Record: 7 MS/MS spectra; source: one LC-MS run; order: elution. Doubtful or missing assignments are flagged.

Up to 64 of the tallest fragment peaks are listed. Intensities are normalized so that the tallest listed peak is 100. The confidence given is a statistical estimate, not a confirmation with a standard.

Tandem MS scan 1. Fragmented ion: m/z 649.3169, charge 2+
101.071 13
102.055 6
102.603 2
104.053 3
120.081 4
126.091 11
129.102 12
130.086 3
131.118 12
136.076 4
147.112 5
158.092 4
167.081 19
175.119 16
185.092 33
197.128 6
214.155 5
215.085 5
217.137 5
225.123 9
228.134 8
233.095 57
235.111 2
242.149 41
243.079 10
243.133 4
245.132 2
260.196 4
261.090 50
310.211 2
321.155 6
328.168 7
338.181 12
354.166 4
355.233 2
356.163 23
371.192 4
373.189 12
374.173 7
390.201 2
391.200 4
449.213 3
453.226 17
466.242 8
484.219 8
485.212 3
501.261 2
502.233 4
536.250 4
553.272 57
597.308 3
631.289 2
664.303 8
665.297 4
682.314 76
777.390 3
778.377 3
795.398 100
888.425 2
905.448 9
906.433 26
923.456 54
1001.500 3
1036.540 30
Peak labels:
- 101.071: Imm-Q
- 102.055: a1
- 104.053: Imm-M
- 136.076: Imm-Y
- 158.092: y1-NH3
- 175.119: y1
- 214.155: int. LQ-CO
- 217.137: int. ML-CO
- 225.123: int. LE-H2O
- 233.095: a2
- 242.149: int. LQ
- 243.079: b2-H2O
- 243.133: int. LE
- 245.132: int. ML
- 261.090: b2
- 321.155: y2-NH3
- 338.181: y2
- 355.233: int. LQL
- 356.163: b3-H2O
- 371.192: int. QLE
- 373.189: int. MLQ
- 374.173: b3
- 449.213: y3-NH3
- 453.226: y7-H2O++
- 466.242: y3
- 484.219: b4-H2O
- 502.233: b4
- 536.250: y4-NH3
- 553.272: y4
- 597.308: b5-H2O
- 664.303: y5-H2O
- 682.314: y5
- 777.390: y6-H2O
- 778.377: y6-NH3
- 795.398: y6
- 905.448: y7-H2O
- 906.433: y7-NH3
- 923.456: y7
- 1036.540: y8
Best match: EMLQLESQYR via the M+1 peak
Estimated probability: 99%
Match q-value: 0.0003

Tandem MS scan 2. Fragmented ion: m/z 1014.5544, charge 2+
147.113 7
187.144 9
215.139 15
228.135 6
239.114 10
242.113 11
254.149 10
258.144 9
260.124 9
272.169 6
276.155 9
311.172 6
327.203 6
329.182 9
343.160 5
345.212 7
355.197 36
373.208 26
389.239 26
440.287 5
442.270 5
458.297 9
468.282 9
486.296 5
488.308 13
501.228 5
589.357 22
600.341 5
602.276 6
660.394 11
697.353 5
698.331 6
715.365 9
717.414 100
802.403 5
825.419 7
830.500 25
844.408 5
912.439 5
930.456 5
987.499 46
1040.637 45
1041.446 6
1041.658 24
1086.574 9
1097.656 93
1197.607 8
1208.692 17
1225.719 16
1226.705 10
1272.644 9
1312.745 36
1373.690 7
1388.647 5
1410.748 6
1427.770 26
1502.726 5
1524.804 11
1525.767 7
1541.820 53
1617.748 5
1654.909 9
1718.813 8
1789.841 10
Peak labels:
- 147.113: y1
- 187.144: a2
- 215.139: b2
- 228.135: int. IN
- 242.113: int. TGT-H2O
- 254.149: b3-H2O
- 258.144: y2-H2O
- 260.124: int. TGT
- 276.155: y2
- 311.172: int. TIN-H2O
- 329.182: int. TIN
- 343.160: int. IND
- 345.212: a4
- 355.197: b4-H2O
- 373.208: b4
- 389.239: y3
- 458.297: a5
- 468.282: b5-H2O
- 486.296: b5
- 488.308: y4
- 589.357: y5
- 600.341: b6
- 660.394: y6
- 697.353: b7-H2O
- 698.331: b7-NH3
- 715.365: b7
- 717.414: y7
- 802.403: b8
- 830.500: y8
- 912.439: b9-H2O
- 930.456: b9
- 1040.637: y10
- 1097.656: y11
- 1197.607: b12
- 1208.692: y12-NH3
- 1225.719: y12
- 1312.745: y13
- 1410.748: y14-NH3
- 1427.770: y14
- 1524.804: y15-NH3
- 1541.820: y15
- 1654.909: y16
Best match: ITGTINDSQGPLIGATVLEK via the M+1 peak
Estimated probability: 99%
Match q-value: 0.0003

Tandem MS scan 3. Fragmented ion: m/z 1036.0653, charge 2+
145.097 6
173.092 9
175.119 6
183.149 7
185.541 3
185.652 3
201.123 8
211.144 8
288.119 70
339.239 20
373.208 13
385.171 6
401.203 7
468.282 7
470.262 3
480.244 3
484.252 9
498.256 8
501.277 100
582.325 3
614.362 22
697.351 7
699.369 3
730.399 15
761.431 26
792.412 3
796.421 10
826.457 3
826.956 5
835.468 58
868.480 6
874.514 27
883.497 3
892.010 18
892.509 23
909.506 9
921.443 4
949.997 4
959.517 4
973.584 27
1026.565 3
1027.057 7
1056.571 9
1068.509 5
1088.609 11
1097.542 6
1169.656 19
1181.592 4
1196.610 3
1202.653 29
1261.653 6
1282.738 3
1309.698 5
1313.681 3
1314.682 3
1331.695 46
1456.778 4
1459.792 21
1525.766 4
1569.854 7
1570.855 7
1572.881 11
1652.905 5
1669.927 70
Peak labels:
- 145.097: a2
- 173.092: b2
- 175.119: y1
- 183.149: int. IP-CO
- 211.144: int. IP
- 288.119: b3
- 339.239: int. PLK
- 373.208: a4
- 401.203: b4
- 468.282: int. PLKE
- 470.262: a5
- 480.244: b5-H2O
- 484.252: y4-NH3
- 498.256: b5
- 501.277: y4
- 582.325: int. PLKEN
- 614.362: y5
- 697.351: int. PLKEND
- 730.399: y12++
- 761.431: y6
- 826.457: y14-H2O++
- 826.956: y14-NH3++
- 835.468: y14++
- 868.480: b8
- 874.514: y7
- 883.497: y15-NH3++
- 892.010: y15++
- 892.509: y15++ isotope
- 973.584: y8
- 1026.565: precursor-H2O++
- 1027.057: precursor-NH3++
- 1088.609: y9
- 1097.542: b10
- 1196.610: b11
- 1202.653: y10
- 1309.698: b12
- 1313.681: y11-H2O
- 1314.682: y11-H2O isotope
- 1331.695: y11
- 1456.778: b13
- 1459.792: y12
- 1569.854: b14
- 1570.855: b14 isotope
- 1572.881: y13
- 1652.905: y14-NH3
- 1669.927: y14
Best match: TADIPLKENDVLFIPTQR via the M+1 peak
Estimated probability: 99%
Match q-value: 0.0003

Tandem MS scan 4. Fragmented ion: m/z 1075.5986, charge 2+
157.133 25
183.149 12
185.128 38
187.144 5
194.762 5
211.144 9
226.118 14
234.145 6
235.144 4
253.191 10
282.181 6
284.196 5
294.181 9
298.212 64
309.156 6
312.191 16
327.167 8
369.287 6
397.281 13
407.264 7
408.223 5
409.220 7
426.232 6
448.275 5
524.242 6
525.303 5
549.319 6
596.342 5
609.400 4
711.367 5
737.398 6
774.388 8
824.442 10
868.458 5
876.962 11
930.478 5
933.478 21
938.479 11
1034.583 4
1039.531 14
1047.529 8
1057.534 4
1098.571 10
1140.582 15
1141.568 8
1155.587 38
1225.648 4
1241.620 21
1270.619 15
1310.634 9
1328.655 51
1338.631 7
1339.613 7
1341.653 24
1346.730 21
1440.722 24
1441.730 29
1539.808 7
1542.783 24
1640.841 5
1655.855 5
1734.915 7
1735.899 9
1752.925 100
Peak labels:
- 157.133: a2
- 183.149: int. PI-CO
- 185.128: b2
- 211.144: int. PI
- 234.145: y2
- 294.181: int. PIT-H2O
- 298.212: b3
- 312.191: int. PIT
- 369.287: a4
- 397.281: b4
- 448.275: y4
- 549.319: y5
- 737.398: y7
- 824.442: y8
- 868.458: y17-NH3++
- 876.962: y17++
- 938.479: y9
- 1039.531: y10
- 1140.582: y11
- 1241.620: y12
- 1310.634: y13-H2O
- 1328.655: y13
- 1441.730: y14
- 1542.783: y15
- 1655.855: y16
- 1734.915: y17-H2O
- 1735.899: y17-NH3
- 1752.925: y17
Best match: AIIVPITISTTTNSSTTTISK via the M+1 peak
Estimated probability: 99%
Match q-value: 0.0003

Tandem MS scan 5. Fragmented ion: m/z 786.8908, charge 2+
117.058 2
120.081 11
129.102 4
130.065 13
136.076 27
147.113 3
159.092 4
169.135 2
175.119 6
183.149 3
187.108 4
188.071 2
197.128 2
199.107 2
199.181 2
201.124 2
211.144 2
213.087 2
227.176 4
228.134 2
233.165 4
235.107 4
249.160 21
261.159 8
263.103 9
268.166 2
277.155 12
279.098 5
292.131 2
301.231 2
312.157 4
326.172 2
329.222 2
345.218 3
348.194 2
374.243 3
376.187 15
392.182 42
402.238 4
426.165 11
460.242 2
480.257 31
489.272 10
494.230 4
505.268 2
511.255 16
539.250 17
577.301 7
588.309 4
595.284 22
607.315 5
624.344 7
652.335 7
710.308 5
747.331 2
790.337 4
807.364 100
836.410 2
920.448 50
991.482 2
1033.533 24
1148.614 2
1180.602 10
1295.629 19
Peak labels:
- 120.081: Imm-F
- 136.076: Imm-Y
- 175.119: y1
- 183.149: int. IP-CO
- 199.181: int. II-CO
- 211.144: int. IP
- 213.087: int. PD
- 227.176: int. II
- 233.165: int. FI-CO
- 235.107: int. DF-CO
- 249.160: a2
- 261.159: int. FI
- 263.103: int. DF
- 277.155: b2
- 279.098: int. YD
- 326.172: int. IPD
- 374.243: int. FII
- 376.187: int. DFI
- 392.182: b3
- 426.165: int. YDF
- 480.257: y4
- 489.272: int. DFII
- 511.255: a4
- 539.250: b4
- 595.284: y5
- 624.344: a5
- 652.335: b5
- 710.308: y6
- 790.337: y7-NH3
- 807.364: y7
- 920.448: y8
- 1033.533: y9
- 1180.602: y10
- 1295.629: y11
Best match: LYDFIIPDDGTFR via the M+1 peak
Estimated probability: 99%
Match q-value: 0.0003

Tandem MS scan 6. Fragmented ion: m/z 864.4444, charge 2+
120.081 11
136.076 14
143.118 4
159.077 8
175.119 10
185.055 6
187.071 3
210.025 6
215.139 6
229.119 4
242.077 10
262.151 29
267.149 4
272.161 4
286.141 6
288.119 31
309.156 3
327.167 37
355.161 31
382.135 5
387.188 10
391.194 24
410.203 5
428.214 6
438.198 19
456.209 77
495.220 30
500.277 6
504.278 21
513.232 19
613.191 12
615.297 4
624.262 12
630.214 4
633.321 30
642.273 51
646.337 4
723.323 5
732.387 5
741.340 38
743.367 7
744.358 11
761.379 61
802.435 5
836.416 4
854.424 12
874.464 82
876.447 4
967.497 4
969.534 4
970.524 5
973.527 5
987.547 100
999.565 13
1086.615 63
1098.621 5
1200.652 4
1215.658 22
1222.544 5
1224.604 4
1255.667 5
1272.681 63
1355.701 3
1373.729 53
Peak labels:
- 159.077: int. TG
- 175.119: y1
- 185.055: b2
- 187.071: int. GE
- 215.139: int. IT
- 229.119: int. EV
- 242.077: b3
- 262.151: y2
- 272.161: int. GIT
- 286.141: int. GEV
- 288.119: int. TGE
- 327.167: a4
- 355.161: b4
- 387.188: int. TGEV
- 391.194: y3
- 428.214: a5
- 438.198: b5-H2O
- 456.209: b5
- 495.220: b6-H2O
- 504.278: y4
- 513.232: b6
- 624.262: b7-H2O
- 633.321: y5
- 642.273: b7
- 741.340: b8
- 743.367: y6-H2O
- 744.358: y6-NH3
- 761.379: y6
- 836.416: b9-H2O
- 854.424: b9
- 874.464: y7
- 969.534: y8-H2O
- 970.524: y8-NH3
- 987.547: y8
- 1086.615: y9
- 1215.658: y10
- 1224.604: b12
- 1272.681: y11
- 1373.729: y12
Best match: SD(-h2o)GITGEVLLQELESR
Estimated probability: 50%
Alternatives: S(-h2o)DGITGEVLLQELESR 35%
The doubt is over which residue is modified.

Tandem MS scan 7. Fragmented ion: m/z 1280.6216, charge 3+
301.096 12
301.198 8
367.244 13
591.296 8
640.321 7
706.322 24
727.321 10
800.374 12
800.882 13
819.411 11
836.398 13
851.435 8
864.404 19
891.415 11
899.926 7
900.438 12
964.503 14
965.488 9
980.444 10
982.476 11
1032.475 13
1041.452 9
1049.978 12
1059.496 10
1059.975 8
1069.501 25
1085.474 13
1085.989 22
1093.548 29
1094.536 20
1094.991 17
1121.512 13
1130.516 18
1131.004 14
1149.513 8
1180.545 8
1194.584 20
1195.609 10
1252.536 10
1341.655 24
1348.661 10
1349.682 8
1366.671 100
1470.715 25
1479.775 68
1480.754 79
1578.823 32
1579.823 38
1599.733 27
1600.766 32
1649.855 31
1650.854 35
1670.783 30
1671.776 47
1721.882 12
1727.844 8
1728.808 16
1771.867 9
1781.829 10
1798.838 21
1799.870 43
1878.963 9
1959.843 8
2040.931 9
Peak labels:
- 367.244: b3
- 591.296: y5
- 640.321: y11++
- 706.322: y6
- 800.374: b13++
- 800.882: b13++ isotope
- 819.411: y7
- 851.435: b7
- 864.404: b15++
- 891.415: b16-NH3++
- 899.926: b16++
- 964.503: b8
- 982.476: y8
- 1049.978: b19-H2O++
- 1069.501: y9
- 1085.474: b20-H2O++
- 1085.989: b20-NH3++
- 1093.548: b9
- 1121.512: b21-NH3++
- 1194.584: b10
- 1341.655: b11
- 1348.661: y12-H2O
- 1366.671: y12
- 1470.715: b12
- 1479.775: y13
- 1578.823: y14
- 1579.823: y14 isotope
- 1599.733: b13
- 1649.855: y15
- 1650.854: y15 isotope
- 1670.783: b14
- 1671.776: b14 isotope
- 1728.808: b32-H2O++
- 1781.829: b16-NH3
- 1798.838: b16
- 1878.963: y18
Best match: RPIPEEELETFEEAGAC(cam)GTAAVISPISYIDDLDTK via the M+3 peak
Estimated probability: 99%
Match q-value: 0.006

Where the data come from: Derived from Segatella baroniae B14. Recorded for this sample: strain: B14; material: cells; medium: M2-B. Digestion: trypsin. Note that the data were acquired on Q Exactive HF with HCD fragmentation.